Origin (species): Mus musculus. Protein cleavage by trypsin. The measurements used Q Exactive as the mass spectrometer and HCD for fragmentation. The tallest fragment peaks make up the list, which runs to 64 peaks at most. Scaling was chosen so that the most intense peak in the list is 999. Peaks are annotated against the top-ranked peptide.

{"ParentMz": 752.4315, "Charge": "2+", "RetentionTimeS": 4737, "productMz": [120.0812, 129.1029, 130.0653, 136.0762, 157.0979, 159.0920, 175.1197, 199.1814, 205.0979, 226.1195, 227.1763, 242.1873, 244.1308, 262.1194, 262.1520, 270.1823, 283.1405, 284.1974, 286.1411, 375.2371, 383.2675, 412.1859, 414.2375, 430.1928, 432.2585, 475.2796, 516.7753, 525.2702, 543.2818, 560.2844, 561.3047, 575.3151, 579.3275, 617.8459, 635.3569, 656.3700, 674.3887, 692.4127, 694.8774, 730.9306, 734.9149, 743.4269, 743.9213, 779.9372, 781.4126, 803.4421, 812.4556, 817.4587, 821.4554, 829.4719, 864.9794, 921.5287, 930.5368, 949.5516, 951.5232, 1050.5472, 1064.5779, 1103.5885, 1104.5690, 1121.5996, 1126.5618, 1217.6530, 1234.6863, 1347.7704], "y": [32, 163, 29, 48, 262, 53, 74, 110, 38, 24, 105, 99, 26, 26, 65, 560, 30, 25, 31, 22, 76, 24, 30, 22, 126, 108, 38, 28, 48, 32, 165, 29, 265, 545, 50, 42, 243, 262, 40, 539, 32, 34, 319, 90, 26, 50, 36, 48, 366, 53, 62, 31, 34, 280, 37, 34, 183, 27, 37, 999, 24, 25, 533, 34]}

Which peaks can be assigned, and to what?
175.1197 y1, 262.1520 y2, 375.2371 y3, 432.2585 y4, 579.3275 y5, 692.4127 y6, 821.4554 y7, 949.5516 y8, 475.2796 y8^2+, 1064.5779 y9, 1121.5996 y10, 561.3047 y10^2+, 1234.6863 y11, 617.8459 y11^2+, 1347.7704 y12, 674.3887 y12^2+, 157.0979 b1, 270.1823 b2, 383.2675 b3, 812.4556 b7, 803.4421 y7-H2O, 1103.5885 y10-H2O, 1104.5690 y10-NH3, 1217.6530 y11-NH3, 656.3700 b12-H2O^2+, 129.1029 a1, 242.1873 a2, 743.4269 prec-H2O^2+, 743.9213 prec-NH3^2+, 199.1814 internal-II-CO, 205.0979 internal-FG, 227.1763 internal-II, 244.1308 internal-DK, 284.1974 internal-IIG, 286.1411 internal-IGD, 414.2375 internal-IGDK, 430.1928 internal-GDKE, 120.0812 imm(F)

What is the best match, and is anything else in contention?
[Carbamyl]-LIIGDKEIFGISR (probable)

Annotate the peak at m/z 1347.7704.
Ion: y12. m/z: 1347.7704. Corresponds to the last 12 residues (IIGDKEIFGISR), charge 1+.